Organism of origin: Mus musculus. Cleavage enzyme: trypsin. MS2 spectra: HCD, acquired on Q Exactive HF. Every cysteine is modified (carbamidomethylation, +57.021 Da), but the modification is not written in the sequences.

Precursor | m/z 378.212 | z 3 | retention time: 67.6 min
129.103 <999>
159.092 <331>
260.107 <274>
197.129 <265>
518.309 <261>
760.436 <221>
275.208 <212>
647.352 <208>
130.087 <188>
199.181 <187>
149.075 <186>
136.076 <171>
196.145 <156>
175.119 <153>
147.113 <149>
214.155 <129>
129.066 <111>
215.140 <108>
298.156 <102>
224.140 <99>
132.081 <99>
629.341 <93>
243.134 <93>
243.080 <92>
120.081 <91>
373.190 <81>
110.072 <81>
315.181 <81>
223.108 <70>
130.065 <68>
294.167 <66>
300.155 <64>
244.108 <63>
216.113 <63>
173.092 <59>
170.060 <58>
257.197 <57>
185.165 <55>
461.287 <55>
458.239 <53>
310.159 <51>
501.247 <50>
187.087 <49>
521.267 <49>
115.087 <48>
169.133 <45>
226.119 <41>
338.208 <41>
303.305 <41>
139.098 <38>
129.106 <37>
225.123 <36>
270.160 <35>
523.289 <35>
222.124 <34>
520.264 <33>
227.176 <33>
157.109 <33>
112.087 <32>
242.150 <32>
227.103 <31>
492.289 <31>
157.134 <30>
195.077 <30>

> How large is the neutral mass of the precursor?
Take the m/z, subtract 1.00728, multiply what remains by 3, and you get 1131.614 Da.

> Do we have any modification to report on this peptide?
None.

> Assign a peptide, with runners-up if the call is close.
MQILEGWKK, probability 0.99

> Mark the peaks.
- y1-H2O, 129.10
- y1-NH3, 130.09
- y1, 147.11
- W immonium, 159.09
- b2-NH3, 243.08
- y2-H2O, 257.20
- b2, 260.11
- y2, 275.21
- internal-LEG, 300.16
- b3, 373.19
- y3, 461.29
- y8-H2O++, 492.29
- internal-EGWK, 501.25
- y4, 518.31
- y5-H2O, 629.34
- y5, 647.35
- y6, 760.44

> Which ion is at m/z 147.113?
m/z: 147.113 | Ion: y1 | Description: the last residue (K), charge 1+